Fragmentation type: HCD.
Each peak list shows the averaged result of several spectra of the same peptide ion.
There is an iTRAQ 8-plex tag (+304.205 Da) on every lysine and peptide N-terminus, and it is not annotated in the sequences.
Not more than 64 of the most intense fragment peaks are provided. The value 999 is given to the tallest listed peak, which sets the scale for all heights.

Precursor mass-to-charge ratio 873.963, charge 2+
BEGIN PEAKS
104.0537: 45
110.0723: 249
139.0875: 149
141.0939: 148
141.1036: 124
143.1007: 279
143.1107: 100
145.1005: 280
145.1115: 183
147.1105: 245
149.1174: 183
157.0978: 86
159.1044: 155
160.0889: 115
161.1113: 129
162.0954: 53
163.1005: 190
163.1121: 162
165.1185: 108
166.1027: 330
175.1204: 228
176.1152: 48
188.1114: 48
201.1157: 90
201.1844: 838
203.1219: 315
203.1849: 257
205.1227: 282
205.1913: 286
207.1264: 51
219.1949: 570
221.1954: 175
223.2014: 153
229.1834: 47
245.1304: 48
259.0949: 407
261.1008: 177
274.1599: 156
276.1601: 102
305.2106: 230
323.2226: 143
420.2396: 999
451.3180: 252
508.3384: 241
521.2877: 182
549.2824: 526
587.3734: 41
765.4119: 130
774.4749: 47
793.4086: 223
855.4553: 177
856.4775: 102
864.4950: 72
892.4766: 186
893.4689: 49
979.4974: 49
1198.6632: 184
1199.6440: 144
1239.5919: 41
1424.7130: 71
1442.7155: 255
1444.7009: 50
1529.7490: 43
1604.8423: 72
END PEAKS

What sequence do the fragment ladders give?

Charge 2+ and m/z 873.963 put the neutral mass of the precursor at 1745.911 Da.

The y-ion series, read from the C-terminus, with a start of 19.018 (water plus a proton):
y1 451.3180: +432.3002 = K(+304.21)
y2 508.3384: +57.0204 = G
y(n) 855.4553: +347.1169 = residues not identified by this step
y(n) 1198.6632: +343.2079 = residues not identified by this step
Going from the last y ion to the whole peptide (MH+): 548.26 = possibly D + E, after taking off the terminal +304.21 (order not shown)

b series, read from the N-terminus, beginning at a proton (1.007):
b1 420.2396: +419.2323 = D with the terminal +304.21
b2 549.2824: +129.0428 = E
b4 793.4086: +244.1262 = possibly F + P, or L/I + M (order not shown)
b5 892.4766: +99.0680 = V
b6 979.4974: +87.0208 = S
b8 1239.5919: +260.0945 = possibly E + M (order not shown)
Remaining mass between the last b ion and MH+ - H2O: 489.32 = possibly G + K(+304.21) (order not shown)

Partial sequence: DE<gap 244.1262>VS<gap 260.0945>GK.

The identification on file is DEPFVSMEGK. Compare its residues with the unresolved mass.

PF weighs 244.121, for the gap of 244.1262.
ME weighs 260.083, for the gap of 260.0945.
The whole peptide comes to 1745.912 Da, against 1745.911 measured.

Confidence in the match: firm
Labelled peaks: M immonium 104.05, intact tag 305.21, b(1) 420.24, y(1) 451.32, y(2) 508.34, a(2) 521.29, b(2) 549.28, a(4) 765.41, b(4) 793.41, y(5) 855.46, b(5) 892.48, b(5) M+1 893.47, b(6) 979.50, y(8) 1198.66, b(8) 1239.59